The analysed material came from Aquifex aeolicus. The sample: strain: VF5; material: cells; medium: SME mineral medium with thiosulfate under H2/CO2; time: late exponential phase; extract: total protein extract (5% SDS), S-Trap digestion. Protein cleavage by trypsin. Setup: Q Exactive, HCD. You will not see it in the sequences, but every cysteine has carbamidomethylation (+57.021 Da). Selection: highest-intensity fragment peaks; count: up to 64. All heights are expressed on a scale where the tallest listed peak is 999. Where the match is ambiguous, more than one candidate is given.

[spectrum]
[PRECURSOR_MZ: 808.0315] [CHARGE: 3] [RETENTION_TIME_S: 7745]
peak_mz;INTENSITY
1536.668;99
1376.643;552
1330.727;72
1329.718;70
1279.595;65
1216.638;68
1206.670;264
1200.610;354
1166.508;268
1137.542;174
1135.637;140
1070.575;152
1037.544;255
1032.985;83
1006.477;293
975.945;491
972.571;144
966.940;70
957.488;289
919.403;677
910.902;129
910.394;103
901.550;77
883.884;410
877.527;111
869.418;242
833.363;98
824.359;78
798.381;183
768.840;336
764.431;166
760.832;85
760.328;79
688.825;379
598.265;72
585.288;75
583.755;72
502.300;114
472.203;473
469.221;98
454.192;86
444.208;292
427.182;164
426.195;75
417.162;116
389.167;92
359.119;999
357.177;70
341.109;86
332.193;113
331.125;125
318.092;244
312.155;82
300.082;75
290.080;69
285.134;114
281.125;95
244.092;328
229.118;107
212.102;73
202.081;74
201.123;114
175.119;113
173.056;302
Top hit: N[+0.9840]GADIIATECPLCHASLEMYR
Confidence in the match: very high
Modified residues: deamidation on N1
Molecular formula: C101H160N28O35S3
Theoretical neutral mass: 2421.0763 Da
Precursor mass error: -1.5 ppm
Explained intensity: 68%
Cleavages seen: 17 of 20
Source protein: Heterodisulfide reductase subunit B (hdrB, O66718)
Location: 259-279
Organism: Aquifex aeolicus
Annotation: 173.056 (b2), 175.119 (y1), 201.123 (internal SL), 229.118 (internal DI), 244.092 (b3), 290.080 (internal EC), 331.125 (a4), 341.109 (b4-H2O), 357.177 (internal GADI), 359.119 (b4), 444.208 (a5), 454.192 (b5-H2O), 469.221 (y3), 472.203 (b5), 583.755 (y9++), 585.288 (b6), 598.265 (y4), 688.825 (y11++), 760.328 (y12-NH3++), 760.832 (y12-NH3++ isotope), 768.840 (y12++), 798.381 (y6), 824.359 (y13-H2O++), 833.363 (y13++), 869.418 (y7), 883.884 (y14++), 910.394 (y15-H2O++), 910.902 (y15-H2O++ isotope), 919.403 (y15++), 966.940 (y16-H2O++), 975.945 (y16++), 1006.477 (y8), 1166.508 (y9), 1279.595 (y10), 1376.643 (y11), 1536.668 (y12)